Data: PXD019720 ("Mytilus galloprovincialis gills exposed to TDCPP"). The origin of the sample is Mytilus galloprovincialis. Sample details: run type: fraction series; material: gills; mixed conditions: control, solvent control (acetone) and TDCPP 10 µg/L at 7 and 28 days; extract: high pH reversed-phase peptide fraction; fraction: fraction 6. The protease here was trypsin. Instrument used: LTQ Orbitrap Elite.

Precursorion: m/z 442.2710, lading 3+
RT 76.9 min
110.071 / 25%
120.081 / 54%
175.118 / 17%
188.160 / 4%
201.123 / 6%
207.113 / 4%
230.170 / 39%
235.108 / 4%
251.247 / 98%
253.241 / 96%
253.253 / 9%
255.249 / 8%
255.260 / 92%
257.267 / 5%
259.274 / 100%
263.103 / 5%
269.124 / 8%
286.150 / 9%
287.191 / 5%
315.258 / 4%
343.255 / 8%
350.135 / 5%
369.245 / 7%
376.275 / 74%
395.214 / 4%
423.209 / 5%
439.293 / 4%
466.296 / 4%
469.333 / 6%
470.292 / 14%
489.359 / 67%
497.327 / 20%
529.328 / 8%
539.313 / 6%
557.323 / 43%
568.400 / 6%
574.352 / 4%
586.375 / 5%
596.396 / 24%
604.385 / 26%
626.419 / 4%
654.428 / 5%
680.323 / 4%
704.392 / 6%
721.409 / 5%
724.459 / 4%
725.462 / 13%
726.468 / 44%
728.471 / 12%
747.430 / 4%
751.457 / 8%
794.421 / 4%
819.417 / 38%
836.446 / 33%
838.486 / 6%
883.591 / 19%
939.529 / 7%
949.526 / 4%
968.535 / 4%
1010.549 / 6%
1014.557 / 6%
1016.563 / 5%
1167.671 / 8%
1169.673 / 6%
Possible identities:
* (tmt)-RTSFDLK(tmt)	0.99
Elemental formula: C54[13C]8H103N13[15N]2O16 | Calculated monoisotopic mass: 1323.7916 Da | Explained intensity: 37% | Protein's organism: Mytilus galloprovincialis
Peak labels: y1 (376.275), y2 (489.359), y3 (604.385), y4 (751.457), y5 (838.486), y6 (939.529), b3 (574.352), b4 (721.409), b5 (836.446), b6 (949.526), y3-H2O (586.375), b2-NH3 (470.292), b3-NH3 (557.323), b4-NH3 (704.392), b5-NH3 (819.417), SFD internal (350.135), imm(F) (120.081), whole tag (230.170)